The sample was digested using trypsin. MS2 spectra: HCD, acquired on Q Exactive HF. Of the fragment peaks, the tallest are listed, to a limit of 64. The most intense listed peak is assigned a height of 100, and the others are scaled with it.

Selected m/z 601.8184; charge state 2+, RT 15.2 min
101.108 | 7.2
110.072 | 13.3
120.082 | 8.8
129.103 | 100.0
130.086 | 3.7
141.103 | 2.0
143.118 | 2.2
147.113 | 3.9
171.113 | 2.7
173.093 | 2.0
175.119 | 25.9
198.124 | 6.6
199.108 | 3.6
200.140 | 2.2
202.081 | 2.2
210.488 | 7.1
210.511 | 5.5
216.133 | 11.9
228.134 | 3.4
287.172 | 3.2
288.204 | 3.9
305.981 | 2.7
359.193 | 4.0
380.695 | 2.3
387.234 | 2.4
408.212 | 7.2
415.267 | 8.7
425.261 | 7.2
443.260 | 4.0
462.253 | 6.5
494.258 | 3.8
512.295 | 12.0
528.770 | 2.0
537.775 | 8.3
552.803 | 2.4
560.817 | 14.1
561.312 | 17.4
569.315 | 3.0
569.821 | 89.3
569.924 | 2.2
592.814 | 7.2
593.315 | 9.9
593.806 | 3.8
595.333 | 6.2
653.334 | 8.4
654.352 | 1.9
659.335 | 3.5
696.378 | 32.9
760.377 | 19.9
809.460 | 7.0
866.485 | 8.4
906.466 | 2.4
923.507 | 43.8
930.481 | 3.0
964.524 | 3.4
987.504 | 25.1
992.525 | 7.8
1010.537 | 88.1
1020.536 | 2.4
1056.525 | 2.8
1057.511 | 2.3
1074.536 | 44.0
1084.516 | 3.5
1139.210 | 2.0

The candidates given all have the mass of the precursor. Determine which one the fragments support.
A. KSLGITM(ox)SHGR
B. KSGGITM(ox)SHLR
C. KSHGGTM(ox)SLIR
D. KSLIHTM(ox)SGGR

B, namely KSGGITM(ox)SHLR. Ion matches (b and y): 6 for A, 14 for B, 7 for C and 6 for D.

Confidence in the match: confident
Fragment annotation: precursor-CH4SO++ = 569.821 | y10-CH4SO = 1010.537 | y10 = 1074.536 | y9-CH4SO = 923.507 | y6-CH4SO = 696.378 | y1 = 175.119 | y9 = 987.504 | y6 = 760.377 | Imm-H = 110.072 | y4 = 512.295 | b2 = 216.133 | precursor-NH3++ = 593.315 | a5 = 415.267 | y8-CH4SO = 866.485 | y10++ = 537.775 | a1 = 101.108 | y3 = 425.261 | precursor-H2O++ = 592.814 | y7-CH4SO = 809.460 | b2-H2O = 198.124 | y9-CH4SO++ = 462.253 | y5-CH4SO = 595.333 | b5 = 443.260 | y2 = 288.204 | y9++ = 494.258 | b2-NH3 = 199.108 | y5 = 659.335 | b10-CH4SO = 964.524 | int. GGI = 228.134 | y8 = 930.481 | y10-H2O = 1056.525 | y10-NH3 = 1057.511 | y6++ = 380.695 | int. SGG = 202.081 | y10-H2O++ = 528.770